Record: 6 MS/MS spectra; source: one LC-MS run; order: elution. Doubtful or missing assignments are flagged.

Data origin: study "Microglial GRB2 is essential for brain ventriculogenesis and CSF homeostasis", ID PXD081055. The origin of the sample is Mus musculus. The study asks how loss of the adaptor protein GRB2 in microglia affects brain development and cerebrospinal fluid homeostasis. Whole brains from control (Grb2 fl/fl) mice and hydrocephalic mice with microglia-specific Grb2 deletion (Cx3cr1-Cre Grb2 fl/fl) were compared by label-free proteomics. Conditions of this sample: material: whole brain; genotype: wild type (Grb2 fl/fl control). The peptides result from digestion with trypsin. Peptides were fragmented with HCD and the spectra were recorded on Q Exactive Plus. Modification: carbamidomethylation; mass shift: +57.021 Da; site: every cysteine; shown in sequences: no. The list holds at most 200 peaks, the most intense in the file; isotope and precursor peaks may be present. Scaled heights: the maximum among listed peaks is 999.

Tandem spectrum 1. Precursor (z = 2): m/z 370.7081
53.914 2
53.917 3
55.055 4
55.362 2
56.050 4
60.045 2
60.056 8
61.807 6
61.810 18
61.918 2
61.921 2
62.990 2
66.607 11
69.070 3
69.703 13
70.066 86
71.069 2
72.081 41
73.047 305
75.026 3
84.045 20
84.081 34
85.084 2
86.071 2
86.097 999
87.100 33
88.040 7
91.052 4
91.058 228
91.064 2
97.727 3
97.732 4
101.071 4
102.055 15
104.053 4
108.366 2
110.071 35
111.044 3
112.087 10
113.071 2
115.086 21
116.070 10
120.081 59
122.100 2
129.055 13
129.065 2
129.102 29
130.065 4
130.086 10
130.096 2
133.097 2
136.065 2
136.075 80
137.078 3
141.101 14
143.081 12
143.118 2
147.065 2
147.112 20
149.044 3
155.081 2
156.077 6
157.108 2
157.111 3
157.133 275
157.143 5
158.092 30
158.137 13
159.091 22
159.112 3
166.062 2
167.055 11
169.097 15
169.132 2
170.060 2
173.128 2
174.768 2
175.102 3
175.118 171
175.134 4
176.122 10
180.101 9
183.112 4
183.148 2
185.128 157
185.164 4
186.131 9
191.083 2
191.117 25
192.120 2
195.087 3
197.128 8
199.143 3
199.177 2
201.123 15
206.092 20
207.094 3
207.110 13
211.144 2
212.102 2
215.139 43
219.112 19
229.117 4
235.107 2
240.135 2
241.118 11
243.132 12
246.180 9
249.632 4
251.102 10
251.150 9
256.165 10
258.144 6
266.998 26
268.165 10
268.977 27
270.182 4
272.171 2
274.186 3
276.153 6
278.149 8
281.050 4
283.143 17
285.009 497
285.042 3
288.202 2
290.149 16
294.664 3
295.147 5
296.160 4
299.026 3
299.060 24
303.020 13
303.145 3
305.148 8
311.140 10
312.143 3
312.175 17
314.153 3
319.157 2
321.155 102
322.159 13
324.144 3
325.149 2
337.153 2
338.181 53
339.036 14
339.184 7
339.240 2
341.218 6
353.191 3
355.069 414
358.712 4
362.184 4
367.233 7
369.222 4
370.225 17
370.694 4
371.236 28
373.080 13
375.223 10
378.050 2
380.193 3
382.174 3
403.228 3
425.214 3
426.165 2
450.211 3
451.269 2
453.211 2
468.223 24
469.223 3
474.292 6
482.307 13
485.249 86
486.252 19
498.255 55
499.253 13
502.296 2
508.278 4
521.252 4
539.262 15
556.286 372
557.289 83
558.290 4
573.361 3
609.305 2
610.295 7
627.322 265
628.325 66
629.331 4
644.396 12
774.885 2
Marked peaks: no ion series assigned
Assignment: none found

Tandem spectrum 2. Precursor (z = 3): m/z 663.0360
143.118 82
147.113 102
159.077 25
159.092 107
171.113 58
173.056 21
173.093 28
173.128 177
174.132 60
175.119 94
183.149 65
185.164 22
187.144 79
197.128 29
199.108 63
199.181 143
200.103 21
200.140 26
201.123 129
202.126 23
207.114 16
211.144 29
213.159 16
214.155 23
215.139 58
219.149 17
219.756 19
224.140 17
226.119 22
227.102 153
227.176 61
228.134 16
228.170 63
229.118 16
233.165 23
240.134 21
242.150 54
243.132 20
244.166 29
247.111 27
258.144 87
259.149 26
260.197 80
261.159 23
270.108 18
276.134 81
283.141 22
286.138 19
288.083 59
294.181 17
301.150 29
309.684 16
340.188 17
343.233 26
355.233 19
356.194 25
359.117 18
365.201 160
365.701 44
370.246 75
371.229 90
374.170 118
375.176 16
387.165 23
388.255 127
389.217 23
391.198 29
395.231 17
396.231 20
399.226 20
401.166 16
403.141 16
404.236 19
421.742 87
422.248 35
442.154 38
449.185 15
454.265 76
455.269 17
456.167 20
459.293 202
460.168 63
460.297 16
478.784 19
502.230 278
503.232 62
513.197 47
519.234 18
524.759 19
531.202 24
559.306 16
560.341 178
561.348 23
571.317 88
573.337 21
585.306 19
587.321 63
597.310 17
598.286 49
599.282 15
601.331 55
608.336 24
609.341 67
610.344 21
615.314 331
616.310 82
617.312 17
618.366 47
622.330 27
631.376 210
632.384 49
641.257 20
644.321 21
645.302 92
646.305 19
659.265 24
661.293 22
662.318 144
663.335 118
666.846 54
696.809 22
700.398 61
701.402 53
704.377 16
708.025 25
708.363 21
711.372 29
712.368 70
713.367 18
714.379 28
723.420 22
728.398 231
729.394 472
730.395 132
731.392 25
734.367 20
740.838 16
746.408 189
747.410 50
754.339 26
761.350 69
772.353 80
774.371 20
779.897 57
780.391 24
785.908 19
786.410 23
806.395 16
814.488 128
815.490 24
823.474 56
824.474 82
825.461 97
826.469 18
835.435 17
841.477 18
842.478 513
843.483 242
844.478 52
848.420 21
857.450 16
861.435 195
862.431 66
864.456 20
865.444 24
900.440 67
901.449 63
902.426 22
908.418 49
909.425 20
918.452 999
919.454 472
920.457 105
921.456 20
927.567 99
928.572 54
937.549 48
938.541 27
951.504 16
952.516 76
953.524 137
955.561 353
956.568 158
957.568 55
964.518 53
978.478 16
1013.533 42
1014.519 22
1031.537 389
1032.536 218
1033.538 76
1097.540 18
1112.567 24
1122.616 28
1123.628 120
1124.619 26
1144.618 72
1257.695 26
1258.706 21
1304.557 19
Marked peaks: no ion series assigned
Assignment: none found

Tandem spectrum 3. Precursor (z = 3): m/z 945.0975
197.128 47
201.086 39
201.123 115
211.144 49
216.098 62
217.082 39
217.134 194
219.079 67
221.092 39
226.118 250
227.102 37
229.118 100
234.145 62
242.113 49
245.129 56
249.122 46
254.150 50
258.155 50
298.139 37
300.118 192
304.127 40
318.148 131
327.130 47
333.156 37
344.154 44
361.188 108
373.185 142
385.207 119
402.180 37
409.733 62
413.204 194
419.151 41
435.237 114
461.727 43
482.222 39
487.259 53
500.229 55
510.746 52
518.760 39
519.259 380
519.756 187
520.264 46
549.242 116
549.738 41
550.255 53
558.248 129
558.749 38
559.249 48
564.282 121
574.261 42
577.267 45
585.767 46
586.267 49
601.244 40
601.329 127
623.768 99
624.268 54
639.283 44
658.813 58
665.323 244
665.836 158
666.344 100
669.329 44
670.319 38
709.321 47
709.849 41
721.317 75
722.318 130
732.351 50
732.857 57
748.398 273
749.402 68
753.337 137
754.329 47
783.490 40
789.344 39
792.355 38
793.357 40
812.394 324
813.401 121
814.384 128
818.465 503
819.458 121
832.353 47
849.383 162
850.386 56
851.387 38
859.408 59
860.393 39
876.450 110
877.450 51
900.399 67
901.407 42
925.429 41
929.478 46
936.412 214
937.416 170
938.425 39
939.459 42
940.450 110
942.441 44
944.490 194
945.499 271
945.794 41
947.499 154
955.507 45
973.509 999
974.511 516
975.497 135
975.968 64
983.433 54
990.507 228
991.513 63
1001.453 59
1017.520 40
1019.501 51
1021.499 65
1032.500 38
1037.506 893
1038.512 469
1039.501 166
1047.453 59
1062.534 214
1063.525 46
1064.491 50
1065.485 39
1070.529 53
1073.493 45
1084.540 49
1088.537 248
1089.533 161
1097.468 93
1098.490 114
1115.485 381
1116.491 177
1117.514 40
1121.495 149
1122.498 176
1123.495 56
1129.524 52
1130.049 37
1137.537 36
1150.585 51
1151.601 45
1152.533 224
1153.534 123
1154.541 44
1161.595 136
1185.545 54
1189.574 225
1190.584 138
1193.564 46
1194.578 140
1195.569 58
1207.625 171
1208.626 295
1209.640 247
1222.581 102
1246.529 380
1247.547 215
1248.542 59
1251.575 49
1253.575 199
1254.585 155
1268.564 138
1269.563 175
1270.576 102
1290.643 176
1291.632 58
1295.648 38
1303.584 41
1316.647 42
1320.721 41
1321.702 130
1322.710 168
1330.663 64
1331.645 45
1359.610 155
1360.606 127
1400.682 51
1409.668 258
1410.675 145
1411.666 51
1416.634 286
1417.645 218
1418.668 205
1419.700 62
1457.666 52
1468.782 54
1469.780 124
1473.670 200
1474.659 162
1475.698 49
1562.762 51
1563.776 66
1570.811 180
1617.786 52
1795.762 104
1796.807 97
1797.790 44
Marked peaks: no ion series assigned
Assignment: no reliable match

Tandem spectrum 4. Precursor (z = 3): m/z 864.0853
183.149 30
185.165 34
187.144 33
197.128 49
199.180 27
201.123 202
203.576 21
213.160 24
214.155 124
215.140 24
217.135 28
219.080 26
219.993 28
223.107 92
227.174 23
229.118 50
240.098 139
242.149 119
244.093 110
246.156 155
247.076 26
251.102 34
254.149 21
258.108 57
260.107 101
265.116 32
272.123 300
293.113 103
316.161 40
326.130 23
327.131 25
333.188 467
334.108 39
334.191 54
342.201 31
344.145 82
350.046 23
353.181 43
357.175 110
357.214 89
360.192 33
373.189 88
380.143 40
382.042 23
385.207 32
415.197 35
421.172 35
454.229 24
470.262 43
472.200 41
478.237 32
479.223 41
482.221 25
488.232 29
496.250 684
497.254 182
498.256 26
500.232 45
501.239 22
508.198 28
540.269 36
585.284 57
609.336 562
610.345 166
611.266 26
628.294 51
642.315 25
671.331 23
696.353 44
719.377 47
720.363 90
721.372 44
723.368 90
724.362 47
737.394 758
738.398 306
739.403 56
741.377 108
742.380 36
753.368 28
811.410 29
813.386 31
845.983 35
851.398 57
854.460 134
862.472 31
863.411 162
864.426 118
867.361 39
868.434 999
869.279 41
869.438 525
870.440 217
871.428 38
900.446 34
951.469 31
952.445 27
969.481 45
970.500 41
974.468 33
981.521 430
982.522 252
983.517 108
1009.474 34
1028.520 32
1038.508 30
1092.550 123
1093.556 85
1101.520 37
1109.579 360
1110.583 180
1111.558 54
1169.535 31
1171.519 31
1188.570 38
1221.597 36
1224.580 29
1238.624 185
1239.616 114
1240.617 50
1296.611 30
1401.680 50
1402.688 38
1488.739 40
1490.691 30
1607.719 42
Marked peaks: no ion series assigned
Assignment: unknown

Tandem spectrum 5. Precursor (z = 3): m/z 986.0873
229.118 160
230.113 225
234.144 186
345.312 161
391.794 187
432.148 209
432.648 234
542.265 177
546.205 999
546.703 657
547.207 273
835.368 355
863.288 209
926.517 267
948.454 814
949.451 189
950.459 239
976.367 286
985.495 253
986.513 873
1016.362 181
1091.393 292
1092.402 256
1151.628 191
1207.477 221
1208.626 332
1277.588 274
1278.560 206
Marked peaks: no ion series assigned
Assignment: no reliable match

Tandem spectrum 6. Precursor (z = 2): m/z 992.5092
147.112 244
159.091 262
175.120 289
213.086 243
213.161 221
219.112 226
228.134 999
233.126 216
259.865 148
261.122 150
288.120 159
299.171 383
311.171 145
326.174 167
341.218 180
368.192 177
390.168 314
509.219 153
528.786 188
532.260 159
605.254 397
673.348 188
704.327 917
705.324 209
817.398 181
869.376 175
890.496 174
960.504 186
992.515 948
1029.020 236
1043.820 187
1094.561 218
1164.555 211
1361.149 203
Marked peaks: no ion series assigned
Assignment: unassigned